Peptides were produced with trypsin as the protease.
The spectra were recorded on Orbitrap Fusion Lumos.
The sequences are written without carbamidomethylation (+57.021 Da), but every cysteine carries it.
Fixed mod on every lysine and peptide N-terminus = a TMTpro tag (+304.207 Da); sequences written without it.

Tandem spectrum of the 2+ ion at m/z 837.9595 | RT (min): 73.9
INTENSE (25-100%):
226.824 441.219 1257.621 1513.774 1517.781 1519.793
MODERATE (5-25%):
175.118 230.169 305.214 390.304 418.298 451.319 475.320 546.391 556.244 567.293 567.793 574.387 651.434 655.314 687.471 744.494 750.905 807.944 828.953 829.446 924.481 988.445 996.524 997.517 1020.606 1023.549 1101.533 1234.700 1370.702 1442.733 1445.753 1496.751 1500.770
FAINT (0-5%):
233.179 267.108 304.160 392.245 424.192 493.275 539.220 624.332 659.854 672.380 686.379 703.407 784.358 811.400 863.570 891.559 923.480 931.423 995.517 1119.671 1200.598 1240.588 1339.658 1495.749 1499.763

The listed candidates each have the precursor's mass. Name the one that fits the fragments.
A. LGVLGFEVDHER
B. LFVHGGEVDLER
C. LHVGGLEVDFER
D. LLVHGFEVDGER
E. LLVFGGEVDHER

A
Tally of matched b and y ions: 22 for A, 6 for B, 6 for C, 6 for D and 14 for E.

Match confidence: 99%
Peaks accounted for: 175.118 y(1); 304.160 y(2); 441.219 y(3); 556.244 y(4); 655.314 y(5); 784.358 y(6); 931.423 y(7); 988.445 y(8); 1101.533 y(9); 1200.598 y(10); 1257.621 y(11); 418.298 b(1); 475.320 b(2); 574.387 b(3); 687.471 b(4); 744.494 b(5); 891.559 b(6); 1020.606 b(7); 1119.671 b(8); 1234.700 b(9); 686.379 b(10)^2+; 750.905 b(11)^2+; 424.192 y(3)-17; 539.220 y(4)-17; 1240.588 y(11)-17; 390.304 a(1); 546.391 a(3); 863.570 a(6); 828.953 prec-18^2+; 829.446 prec-17^2+; 267.108 int. HE; 305.214 cleaved tag